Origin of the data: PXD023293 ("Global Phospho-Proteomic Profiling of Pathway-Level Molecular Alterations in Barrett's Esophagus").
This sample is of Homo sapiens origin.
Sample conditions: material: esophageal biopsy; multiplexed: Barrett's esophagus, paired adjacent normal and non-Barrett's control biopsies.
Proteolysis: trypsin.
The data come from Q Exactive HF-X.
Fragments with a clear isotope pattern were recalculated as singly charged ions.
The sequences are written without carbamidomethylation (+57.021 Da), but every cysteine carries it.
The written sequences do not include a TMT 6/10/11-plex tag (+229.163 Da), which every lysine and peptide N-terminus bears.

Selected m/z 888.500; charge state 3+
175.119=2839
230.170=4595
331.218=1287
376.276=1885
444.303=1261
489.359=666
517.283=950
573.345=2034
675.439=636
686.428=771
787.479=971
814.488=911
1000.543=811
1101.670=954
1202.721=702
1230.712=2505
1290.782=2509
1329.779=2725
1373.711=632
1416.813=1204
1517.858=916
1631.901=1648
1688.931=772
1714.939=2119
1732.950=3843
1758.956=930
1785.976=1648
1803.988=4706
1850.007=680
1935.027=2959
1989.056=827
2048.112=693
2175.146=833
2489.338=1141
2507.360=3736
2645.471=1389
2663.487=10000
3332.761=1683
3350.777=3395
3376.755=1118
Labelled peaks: y1 at 376.276, y2 at 489.359, y3 at 675.439, y6 at 1290.782, y12 at 1850.007, b1 at 331.218, b2 at 444.303, b3 at 573.345, b4 at 686.428, b5 at 814.488, b11 at 1373.711, b14 at 1989.056, b15 at 2175.146, p at 2663.487, cleaved tag at 230.170
Best hit: TLELQASSAQDKEEWIK, probability 99%
Mods: only the fixed ones | Chemical formula: C110[13C]12H198N25[15N]3O37 | Monoisotopic mass: 2662.4786 Da | Share of listed intensity explained: 39% | Backbone bonds with an ion: 9 of 16 | Species: Homo sapiens | Residues whose order the peaks leave open: A6-D11, K12-E14